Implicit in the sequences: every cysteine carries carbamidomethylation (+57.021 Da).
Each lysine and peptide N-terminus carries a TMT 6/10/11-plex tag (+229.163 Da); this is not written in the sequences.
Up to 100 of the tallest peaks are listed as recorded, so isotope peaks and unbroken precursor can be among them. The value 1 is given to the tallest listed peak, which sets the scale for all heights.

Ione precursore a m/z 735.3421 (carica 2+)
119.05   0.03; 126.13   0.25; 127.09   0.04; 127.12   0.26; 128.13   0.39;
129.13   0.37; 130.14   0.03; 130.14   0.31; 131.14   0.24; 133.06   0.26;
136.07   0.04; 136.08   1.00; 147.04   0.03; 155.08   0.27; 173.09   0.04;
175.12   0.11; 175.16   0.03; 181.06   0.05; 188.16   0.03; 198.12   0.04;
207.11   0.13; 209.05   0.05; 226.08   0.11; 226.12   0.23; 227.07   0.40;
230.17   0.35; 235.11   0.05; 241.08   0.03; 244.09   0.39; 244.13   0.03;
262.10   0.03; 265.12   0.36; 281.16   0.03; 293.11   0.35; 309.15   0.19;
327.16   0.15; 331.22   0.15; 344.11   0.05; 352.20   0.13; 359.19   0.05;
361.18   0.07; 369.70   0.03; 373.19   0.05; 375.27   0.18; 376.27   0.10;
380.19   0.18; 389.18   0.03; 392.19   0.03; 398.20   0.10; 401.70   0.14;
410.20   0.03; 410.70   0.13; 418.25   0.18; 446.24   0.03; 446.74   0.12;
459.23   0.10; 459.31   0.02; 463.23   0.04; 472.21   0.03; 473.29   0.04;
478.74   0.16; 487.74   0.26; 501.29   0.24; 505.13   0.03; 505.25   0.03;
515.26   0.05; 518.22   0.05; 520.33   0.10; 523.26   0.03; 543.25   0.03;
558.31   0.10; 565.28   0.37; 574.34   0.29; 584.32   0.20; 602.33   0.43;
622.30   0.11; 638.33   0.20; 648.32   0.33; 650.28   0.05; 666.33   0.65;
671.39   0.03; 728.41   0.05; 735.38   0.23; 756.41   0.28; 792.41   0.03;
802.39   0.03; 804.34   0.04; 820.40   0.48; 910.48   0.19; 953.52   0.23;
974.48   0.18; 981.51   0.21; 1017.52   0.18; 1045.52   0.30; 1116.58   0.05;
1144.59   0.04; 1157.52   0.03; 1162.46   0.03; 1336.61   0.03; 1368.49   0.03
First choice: TSM[+15.9949]TPGPGAYEN 99%
PTMs: oxidation on M3; Calculated mass: 1468.6707 Da; Precursor mass error: -0.7 ppm; Matched intensity: 60%; Bonds covered: 9 of 11; Protein: Uncharacterized protein (CHLRE_03g171800v5, A8IEJ6); Position in protein: 302-313; Neutral mass: 1468.670 Da; Residues the ladder does not order: P5-G6, P7-G8
Assigned peaks: 126.13 reporter ion, 127.12 reporter ion, 128.13 reporter ion, 129.13 reporter ion, 130.14 reporter ion, 130.14 reporter ion, 131.14 reporter ion, 133.06 y(1), 136.08 immonium Y, 226.12 internal PGA, 230.17 intact tag, 244.09 y(2)-H2O, 262.10 y(2), 309.15 internal PGPG, 331.22 b(1), 380.19 internal PGPGA, 389.18 internal PGAY, 418.25 b(2), 501.29 b(3)-CH4SO, 518.22 internal PGAYE, 543.25 internal PGPGAY, 565.28 b(3), 602.33 b(4)-CH4SO, 638.33 a(4), 648.32 b(4)-H2O, 650.28 y(6), 666.33 b(4), 756.41 b(6)-CH4SO, 792.41 a(6), 802.39 b(6)-H2O, 804.34 y(8), 820.40 b(6), 910.48 b(8)-CH4SO, 974.48 b(8), 981.51 b(9)-CH4SO, 1017.52 a(9), 1045.52 b(9)

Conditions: The sample comes from Chlamydomonas reinhardtii. Flagella proteins separated by SDS-PAGE, in-gel trypsin digestion, TMT 6-plex labelling, high-pH reversed-phase fractionation (8 fractions) or Fe-NTA phosphopeptide enrichment; nanoLC C18 on Q Exactive Plus or Orbitrap Fusion. The digesting enzyme was trypsin. Fragmentation = HCD.